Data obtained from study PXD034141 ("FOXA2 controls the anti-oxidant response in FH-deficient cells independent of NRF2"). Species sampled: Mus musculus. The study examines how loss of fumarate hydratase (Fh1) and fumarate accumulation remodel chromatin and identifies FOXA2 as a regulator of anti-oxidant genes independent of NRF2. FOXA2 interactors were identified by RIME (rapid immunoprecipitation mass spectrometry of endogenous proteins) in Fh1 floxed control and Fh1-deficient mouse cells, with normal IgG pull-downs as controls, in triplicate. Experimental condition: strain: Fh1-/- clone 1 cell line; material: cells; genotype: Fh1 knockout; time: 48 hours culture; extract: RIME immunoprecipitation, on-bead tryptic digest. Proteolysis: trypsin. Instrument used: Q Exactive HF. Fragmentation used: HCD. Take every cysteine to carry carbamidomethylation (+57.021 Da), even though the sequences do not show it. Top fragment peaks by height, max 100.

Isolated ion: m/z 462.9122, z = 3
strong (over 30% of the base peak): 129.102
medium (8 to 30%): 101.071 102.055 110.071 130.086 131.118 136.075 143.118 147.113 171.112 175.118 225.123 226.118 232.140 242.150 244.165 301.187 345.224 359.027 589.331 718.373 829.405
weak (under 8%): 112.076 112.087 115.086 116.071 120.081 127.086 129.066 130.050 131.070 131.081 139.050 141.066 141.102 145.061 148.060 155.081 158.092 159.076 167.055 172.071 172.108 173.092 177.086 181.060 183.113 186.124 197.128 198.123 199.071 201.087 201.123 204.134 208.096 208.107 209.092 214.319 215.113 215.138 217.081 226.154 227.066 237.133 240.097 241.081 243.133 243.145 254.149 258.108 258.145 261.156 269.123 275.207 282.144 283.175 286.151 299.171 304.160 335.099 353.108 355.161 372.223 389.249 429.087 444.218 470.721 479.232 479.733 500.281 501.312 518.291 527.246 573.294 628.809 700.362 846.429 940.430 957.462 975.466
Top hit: LQGLEQEAENKK
ID confidence: near certain, 99%
Other contenders: none in contention
Modifications: none | Precursor error: -0.2 ppm | Explained intensity: 39% | Bonds covered: 10 of 11 | Protein match: Cingulin (Cgn, P59242)
Matched peaks: 101.071: imm. Q, 102.055: imm. E, 129.102: y1-H2O, 130.086: y1-NH3, 147.113: y1, 225.123: b2-NH3, 242.150: b2, 275.207: y2, 282.144: b3-NH3, 299.171: b3, 372.223: y3-NH3, 389.249: y3, 479.232: y8-H2O++, 479.733: y8-NH3++, 500.281: y4-H2O, 518.291: y4, 573.294: y10++, 589.331: y5, 628.809: y11-NH3++, 700.362: y6-H2O, 718.373: y6, 829.405: y7-NH3, 846.429: y7, 957.462: y8-H2O, 975.466: y8